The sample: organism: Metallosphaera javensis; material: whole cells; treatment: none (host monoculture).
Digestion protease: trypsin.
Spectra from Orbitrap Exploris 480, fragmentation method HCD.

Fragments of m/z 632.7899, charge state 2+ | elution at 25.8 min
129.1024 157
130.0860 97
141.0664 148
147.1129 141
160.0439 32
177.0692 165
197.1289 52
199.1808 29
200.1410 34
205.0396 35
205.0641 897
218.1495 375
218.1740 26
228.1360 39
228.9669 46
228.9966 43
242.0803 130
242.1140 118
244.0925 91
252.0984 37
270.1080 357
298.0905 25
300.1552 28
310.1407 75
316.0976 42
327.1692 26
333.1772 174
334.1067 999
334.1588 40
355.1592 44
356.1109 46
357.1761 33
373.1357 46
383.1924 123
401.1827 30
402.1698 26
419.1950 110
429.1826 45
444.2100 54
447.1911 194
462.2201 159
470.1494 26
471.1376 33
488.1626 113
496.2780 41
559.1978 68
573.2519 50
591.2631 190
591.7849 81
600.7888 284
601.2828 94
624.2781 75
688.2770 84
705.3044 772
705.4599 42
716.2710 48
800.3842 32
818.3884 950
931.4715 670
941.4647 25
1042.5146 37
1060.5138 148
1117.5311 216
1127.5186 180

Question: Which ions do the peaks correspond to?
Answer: 147.1129 -> y1 +K; 218.1495 -> y2 +A; 333.1772 -> y3 +D; 462.2201 -> y4 +E; 591.2631 -> y5 +E; 705.3044 -> y6 +N; 818.3884 -> y7 +I; 931.4715 -> y8 +I; 1060.5138 -> y9 +E; 1117.5311 -> y10 +G; 205.0641 -> b2 +M[+15.9949]G; 334.1067 -> b3 +E; 447.1911 -> b4 +I; 129.1024 -> y1-H2O; 130.0860 -> y1-NH3; 200.1410 -> y2-H2O; 444.2100 -> y4-H2O; 573.2519 -> y5-H2O; 688.2770 -> y6-NH3; 800.3842 -> y7-H2O; 401.1827 -> y7-NH3(2+); 141.0664 -> b2-CH4SO; 270.1080 -> b3-CH4SO; 316.0976 -> b3-H2O; 383.1924 -> b4-CH4SO; 429.1826 -> b4-H2O; 496.2780 -> b5-CH4SO; 177.0692 -> a2; 419.1950 -> a4; 600.7888 -> precursor-CH4SO(2+); 624.2781 -> precursor-NH3(2+); 228.1360 -> internal IN; 244.0925 -> internal NE; 300.1552 -> internal GEI; 357.1761 -> internal INE; 373.1357 -> internal NEE; 488.1626 -> internal NEED

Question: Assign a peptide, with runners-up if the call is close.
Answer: M[+15.9949]GEIINEEDAK
Reliability: high, 99%